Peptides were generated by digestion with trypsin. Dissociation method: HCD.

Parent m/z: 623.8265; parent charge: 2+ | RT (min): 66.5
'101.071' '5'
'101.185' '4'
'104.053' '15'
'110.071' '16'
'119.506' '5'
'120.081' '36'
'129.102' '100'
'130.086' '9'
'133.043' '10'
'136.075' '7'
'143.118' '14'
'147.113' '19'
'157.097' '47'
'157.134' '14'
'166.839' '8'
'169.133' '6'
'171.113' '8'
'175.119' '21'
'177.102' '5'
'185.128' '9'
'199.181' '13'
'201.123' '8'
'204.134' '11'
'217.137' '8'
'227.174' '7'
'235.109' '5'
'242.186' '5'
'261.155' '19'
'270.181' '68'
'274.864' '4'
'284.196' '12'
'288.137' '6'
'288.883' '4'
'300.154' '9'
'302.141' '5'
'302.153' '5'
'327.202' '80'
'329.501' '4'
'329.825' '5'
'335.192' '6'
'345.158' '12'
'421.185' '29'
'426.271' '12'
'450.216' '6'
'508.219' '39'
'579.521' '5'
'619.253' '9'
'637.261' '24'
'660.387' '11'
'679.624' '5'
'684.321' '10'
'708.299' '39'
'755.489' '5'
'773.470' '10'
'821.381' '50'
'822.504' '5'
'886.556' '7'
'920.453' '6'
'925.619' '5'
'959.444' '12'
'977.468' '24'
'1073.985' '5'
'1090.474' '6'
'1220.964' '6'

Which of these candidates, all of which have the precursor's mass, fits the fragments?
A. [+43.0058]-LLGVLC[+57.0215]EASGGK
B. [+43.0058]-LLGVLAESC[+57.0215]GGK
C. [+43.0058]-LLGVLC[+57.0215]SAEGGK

Which one? B, [+43.0058]-LLGVLAESC[+57.0215]GGK. The b and y ion matches total 11 for A, 14 for B and 11 for C.

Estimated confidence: 0.99
Interpreted peaks: a1 at 129.10, y1-NH3 at 130.09, imm(C(cam)) at 133.04, internal-LG-CO at 143.12, y1 at 147.11, b1 at 157.10, internal-LA-CO at 157.13, internal-LG at 171.11, internal-LA at 185.13, y2 at 204.13, a2 at 242.19, y3 at 261.16, b2 at 270.18, internal-VLA at 284.20, b3 at 327.20, y4 at 421.19, b4 at 426.27, y5 at 508.22, y6-H2O at 619.25, y6 at 637.26, y7 at 708.30, y8 at 821.38, y9 at 920.45, y10 at 977.47